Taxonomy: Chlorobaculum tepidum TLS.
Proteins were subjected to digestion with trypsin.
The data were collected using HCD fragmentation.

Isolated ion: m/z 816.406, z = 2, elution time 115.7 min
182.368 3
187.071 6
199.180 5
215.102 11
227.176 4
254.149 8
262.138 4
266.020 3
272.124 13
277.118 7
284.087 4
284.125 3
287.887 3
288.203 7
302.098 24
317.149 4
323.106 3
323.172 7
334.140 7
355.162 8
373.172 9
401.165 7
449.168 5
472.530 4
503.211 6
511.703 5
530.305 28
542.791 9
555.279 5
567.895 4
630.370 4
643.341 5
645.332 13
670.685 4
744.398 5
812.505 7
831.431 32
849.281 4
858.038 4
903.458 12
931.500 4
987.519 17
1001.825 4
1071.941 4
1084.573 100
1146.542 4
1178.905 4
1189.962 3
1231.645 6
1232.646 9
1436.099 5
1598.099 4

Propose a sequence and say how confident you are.
  VDGEFPGVSVDAGGGLR (99%)

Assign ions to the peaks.
187.071 [GE internal] | 215.102 [b2] | 254.149 [PGV internal] | 272.124 [b3] | 277.118 [EF internal] | 284.087 [DGE-H2O internal] | 288.203 [y2] | 302.098 [DGE internal] | 334.140 [GEF internal] | 373.172 [a4] | 401.165 [b4] | 449.168 [DGEF internal] | 530.305 [y6] | 542.791 [y12++] | 555.279 [PGVSVD internal] | 645.332 [y7] | 744.398 [y8] | 831.431 [y9] | 987.519 [y11] | 1084.573 [y12] | 1231.645 [y13]

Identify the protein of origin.
Bacteriochlorophyll a protein (fmoA, Q46393), residues 269 to 285.

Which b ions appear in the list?
b2, b3 and b4.

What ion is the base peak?
m/z 1084.573 is identified as y12, representing the last 12 residues (PGVSVDAGGGLR), charge 1+.